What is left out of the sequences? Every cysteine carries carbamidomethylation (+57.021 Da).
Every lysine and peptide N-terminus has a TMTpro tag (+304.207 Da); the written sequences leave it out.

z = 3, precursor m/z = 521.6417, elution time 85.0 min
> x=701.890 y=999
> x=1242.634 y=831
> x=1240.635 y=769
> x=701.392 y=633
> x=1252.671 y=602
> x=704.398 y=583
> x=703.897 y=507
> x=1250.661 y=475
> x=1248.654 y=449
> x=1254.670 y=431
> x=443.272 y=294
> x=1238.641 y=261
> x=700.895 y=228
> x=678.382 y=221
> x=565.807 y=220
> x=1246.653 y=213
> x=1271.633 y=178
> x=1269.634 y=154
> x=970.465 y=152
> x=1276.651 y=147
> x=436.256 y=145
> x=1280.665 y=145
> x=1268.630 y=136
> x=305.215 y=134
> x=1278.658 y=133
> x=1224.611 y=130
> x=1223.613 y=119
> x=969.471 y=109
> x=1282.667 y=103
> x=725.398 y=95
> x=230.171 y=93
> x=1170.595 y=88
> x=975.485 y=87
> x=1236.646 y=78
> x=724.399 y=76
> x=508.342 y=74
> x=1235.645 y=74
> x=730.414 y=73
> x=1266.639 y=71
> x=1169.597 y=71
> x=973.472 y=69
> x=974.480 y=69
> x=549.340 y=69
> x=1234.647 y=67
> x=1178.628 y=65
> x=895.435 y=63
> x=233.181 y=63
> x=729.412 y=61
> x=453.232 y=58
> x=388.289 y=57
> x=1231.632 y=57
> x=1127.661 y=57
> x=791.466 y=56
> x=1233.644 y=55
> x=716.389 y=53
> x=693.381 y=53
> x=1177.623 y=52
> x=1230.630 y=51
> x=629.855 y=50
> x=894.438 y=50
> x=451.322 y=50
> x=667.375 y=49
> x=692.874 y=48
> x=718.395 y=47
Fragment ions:
451.32 → y1
508.34 → y2
443.27 → y5^2+
1127.66 → y7
436.26 → b1
549.34 → b2
678.38 → b3
791.47 → b4
305.22 → whole tag
Suggested sequence: MLEILEGK with a sodium ion in place of a proton (+21.982 Da); the site is not settled
Confidence: tentative
Precursor neutral mass: 1561.903 Da

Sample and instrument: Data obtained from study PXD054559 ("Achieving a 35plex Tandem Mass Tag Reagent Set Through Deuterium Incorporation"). The sample was sourced from Homo sapiens. Recorded for this sample: material: cells. Proteins were digested with trypsin. Precursors were fragmented using HCD.